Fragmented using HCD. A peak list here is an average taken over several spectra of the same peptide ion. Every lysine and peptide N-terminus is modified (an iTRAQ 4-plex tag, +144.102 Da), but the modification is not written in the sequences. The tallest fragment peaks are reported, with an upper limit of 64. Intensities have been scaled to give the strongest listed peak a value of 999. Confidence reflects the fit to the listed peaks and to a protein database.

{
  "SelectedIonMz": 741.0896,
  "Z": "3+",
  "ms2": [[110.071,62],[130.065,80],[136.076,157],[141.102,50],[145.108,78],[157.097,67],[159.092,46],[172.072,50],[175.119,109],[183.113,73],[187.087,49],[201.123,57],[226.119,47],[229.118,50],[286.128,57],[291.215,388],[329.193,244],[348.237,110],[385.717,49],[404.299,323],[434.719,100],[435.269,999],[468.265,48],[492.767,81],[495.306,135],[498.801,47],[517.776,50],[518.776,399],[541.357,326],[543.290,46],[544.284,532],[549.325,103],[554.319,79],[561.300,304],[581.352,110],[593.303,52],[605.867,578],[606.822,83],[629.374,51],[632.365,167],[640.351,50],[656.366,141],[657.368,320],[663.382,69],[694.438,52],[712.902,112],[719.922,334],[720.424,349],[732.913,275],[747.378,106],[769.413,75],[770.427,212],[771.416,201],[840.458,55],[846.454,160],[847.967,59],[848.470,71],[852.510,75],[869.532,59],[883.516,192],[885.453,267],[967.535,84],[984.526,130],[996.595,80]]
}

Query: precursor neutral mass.
With 1.00728 as the proton mass, (m/z − 1.00728) × 3 = 2220.247 Da.

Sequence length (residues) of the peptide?
It has 17 residues.

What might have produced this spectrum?
VEGNINNVIQILNDHLK
ID confidence: 0.99
Runners-up: -

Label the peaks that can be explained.
291.22 y1 | 404.30 y2 | 541.36 y3 | 770.43 y5 | 385.72 y5++ | 883.52 y6 | 996.60 y7 | 498.80 y7++ | 544.28 b4 | 657.37 b5 | 771.42 b6 | 885.45 b7 | 984.53 b8 | 554.32 y8-NH3++ | 629.37 a5 | 110.07 immonium H | 145.11 tag ion

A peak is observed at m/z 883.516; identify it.
The ion y6 accounts for m/z 883.516: the last 6 residues (LNDHLK), charge 1+.

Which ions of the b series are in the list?
b4, b5, b6, b7 and b8.

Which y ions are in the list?
y1, y2, y3, y5, y6 and y7.